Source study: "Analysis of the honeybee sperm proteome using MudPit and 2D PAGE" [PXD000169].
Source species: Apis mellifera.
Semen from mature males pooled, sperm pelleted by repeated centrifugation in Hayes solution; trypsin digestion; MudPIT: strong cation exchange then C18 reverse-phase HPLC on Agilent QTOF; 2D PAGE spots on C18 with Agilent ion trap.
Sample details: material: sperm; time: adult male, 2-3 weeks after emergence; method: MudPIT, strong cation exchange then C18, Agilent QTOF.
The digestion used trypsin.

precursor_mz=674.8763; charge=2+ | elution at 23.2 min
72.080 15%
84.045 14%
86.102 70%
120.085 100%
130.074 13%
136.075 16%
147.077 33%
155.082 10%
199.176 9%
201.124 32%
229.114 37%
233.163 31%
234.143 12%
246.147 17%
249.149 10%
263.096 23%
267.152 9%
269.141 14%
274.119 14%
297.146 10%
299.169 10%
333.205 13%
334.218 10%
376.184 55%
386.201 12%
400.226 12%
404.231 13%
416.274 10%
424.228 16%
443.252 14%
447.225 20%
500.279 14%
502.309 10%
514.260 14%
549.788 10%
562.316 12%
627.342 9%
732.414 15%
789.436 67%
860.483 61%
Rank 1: IDFLAGGISAAVSK
Estimated confidence: firm
Lower-ranked matches: none in contention
Molecular formula: C61H101N15O19 | Calculated mass: 1347.7398 Da | Precursor mass error: -1.3 ppm | Bond coverage: 8 of 13 | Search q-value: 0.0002 | Protein: ADP/ATP translocase (551337, A0A7M7TFH8) | Organism: Apis mellifera
Interpreted peaks: 72.08 (Imm-V), 201.12 (a2), 229.11 (b2), 234.14 (y2), 299.17 (LAGG internal), 333.21 (y3), 376.18 (b3), 447.23 (DFLA internal), 562.32 (y6), 732.41 (y8), 789.44 (y9), 860.48 (y10)